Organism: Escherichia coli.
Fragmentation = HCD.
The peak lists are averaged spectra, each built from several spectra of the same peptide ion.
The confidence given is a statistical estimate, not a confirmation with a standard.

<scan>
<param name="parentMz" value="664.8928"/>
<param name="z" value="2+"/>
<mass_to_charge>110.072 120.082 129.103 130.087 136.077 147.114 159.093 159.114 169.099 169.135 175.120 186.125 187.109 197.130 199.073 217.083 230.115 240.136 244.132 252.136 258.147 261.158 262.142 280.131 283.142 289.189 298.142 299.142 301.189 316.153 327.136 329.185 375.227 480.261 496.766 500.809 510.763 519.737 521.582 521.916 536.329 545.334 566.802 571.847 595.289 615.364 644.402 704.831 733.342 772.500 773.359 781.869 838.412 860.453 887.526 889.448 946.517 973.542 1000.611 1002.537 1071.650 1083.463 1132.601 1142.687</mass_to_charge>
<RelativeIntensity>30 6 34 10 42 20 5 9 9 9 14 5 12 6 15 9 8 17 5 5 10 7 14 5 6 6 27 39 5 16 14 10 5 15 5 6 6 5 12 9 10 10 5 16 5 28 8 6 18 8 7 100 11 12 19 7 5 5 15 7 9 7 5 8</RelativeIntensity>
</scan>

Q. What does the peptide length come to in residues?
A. 13 residues in total.

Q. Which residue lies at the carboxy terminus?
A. It is lysine (K).

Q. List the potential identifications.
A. {"VSAALDKVGLLDK": 0.99}

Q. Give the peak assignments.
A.
147.114: y1 +K
262.142: y2 +D
375.227: y3 +L
545.334: y5 +GL
644.402: y6 +V
772.500: y7 +K
887.526: y8 +D
1000.611: y9 +L
500.809: y9++
1071.650: y10 +A
536.329: y10++
1142.687: y11 +A
571.847: y11++
615.364: y12++ +S
187.109: b2 +VS
258.147: b3 +A
329.185: b4 +A
129.103: y1-H2O
130.087: y1-NH3
244.132: y2-H2O
169.099: b2-H2O
240.136: b3-H2O
159.114: a2
301.189: a4
230.115: internal SAA

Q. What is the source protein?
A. Cell division ATP-binding protein FtsE (ftsE, P0A9R7), residues 118 to 130.